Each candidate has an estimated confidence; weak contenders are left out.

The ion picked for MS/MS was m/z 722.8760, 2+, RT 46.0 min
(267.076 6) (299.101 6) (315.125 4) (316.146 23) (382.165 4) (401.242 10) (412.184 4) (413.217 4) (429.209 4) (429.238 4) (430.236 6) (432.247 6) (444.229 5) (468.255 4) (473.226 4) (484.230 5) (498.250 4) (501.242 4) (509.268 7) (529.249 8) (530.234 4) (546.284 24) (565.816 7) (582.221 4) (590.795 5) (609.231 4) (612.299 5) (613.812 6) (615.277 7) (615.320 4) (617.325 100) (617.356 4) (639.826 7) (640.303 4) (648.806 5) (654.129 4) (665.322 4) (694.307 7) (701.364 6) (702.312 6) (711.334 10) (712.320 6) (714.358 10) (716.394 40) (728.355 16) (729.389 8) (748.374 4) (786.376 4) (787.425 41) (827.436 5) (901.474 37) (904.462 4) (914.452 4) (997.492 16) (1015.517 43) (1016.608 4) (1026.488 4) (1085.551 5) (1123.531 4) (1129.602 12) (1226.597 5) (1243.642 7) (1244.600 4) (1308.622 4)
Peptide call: SLDINNAVANEGVK with an M+1 precursor (0.90)
Share of listed intensity explained: 64% | Bonds covered: 9 of 13
Annotated peaks: 316.146 b3, 401.242 a4, 413.217 INNA internal, 429.238 b4, 432.247 y4, 546.284 y5, 613.812 y12-NH3^2, 617.325 y6, 640.303 b6-NH3, 711.334 b7-NH3, 716.394 y7, 728.355 b7, 787.425 y8, 827.436 b8, 901.474 y9, 997.492 y10-H2O, 1015.517 y10, 1123.531 b11-H2O, 1226.597 y12-NH3, 1243.642 y12

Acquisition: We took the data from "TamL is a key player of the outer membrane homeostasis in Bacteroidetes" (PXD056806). Taxonomy: Flavobacterium johnsoniae. The sample: medium: CYE medium. The digestion used trypsin. Instrument used: timsTOF Pro.